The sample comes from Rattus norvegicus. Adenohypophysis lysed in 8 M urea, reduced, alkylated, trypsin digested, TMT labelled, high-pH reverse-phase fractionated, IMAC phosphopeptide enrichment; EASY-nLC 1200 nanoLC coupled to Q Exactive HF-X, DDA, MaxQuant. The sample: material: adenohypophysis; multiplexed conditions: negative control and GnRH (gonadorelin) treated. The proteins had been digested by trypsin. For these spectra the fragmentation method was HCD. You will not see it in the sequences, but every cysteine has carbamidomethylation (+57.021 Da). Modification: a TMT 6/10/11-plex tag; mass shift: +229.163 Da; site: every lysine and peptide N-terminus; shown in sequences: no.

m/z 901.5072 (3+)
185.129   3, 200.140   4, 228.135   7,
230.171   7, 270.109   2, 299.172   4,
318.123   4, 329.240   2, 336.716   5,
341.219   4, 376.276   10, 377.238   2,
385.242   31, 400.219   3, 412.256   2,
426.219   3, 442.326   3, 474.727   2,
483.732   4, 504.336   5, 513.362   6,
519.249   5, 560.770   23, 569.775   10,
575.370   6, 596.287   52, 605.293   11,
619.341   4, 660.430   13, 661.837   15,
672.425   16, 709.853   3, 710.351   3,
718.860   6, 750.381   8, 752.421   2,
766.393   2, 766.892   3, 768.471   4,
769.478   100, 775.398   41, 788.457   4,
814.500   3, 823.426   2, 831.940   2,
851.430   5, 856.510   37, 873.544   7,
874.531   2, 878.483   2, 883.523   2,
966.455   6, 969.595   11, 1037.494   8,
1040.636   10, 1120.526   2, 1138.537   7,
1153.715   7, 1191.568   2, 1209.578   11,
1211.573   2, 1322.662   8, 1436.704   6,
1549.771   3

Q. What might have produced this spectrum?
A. GFGGAMTDATALNILALSPPAQK (high, 99%)

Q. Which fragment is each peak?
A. 185.129 [internal AL] | 200.140 [internal LN-CO] | 228.135 [internal LN] | 230.171 [whole tag] | 299.172 [internal ALN] | 336.716 [y4++] | 341.219 [internal LNI] | 376.276 [y1] | 385.242 [y5++] | 400.219 [internal TALN] | 412.256 [internal ALNI] | 504.336 [y2] | 575.370 [y3] | 619.341 [b5] | 672.425 [y4] | 750.381 [b6] | 769.478 [y5] | 851.430 [b7] | 856.510 [y6] | 966.455 [b8] | 969.595 [y7] | 1037.494 [b9] | 1040.636 [y8] | 1120.526 [b10-H2O] | 1138.537 [b10] | 1153.715 [y9] | 1191.568 [b11-H2O] | 1209.578 [b11] | 1322.662 [b12] | 1436.704 [b13]

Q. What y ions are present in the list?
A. y1, y2, y3, y4, y5, y6, y7, y8 and y9.

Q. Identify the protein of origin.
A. Glucosylceramidase (Gba1, B2RYC9), residues 99 to 121.

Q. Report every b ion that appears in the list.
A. b5, b6, b7, b8, b9, b10, b11, b12 and b13.

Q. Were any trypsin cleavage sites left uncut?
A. None.